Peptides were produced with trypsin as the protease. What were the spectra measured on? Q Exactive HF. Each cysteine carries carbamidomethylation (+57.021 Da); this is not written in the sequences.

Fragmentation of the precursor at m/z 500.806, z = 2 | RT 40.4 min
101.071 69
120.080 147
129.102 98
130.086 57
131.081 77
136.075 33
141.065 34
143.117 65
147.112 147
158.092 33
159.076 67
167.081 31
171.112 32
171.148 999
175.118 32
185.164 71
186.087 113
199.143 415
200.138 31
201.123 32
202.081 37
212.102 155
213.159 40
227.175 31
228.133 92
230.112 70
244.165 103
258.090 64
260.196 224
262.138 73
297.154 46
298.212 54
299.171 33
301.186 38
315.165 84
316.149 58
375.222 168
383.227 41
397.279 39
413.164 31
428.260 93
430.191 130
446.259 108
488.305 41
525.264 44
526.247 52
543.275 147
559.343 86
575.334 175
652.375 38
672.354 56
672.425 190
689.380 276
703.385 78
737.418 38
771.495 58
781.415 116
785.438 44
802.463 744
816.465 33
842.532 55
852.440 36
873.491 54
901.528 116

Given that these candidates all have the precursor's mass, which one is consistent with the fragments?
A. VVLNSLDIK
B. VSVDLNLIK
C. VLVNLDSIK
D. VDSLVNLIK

(A)
Counting the matched b and y ions gives 9 for A, 4 for B, 6 for C and 4 for D.

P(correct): 0.99
Assigned peaks: 129.10 = y1-H2O, 130.09 = y1-NH3, 147.11 = y1, 171.15 = a2, 185.16 = int. VL-CO, 199.14 = b2, 200.14 = int. LN-CO, 201.12 = int. SL, 202.08 = int. NS, 213.16 = int. VL, 228.13 = int. LN, 260.20 = y2, 297.15 = int. LNS-H2O, 315.17 = int. LNS, 316.15 = int. SLD, 375.22 = y3, 430.19 = int. NSLD, 488.31 = y4, 575.33 = y5, 672.35 = y6-NH3, 689.38 = y6, 785.44 = y7-NH3, 802.46 = y7, 901.53 = y8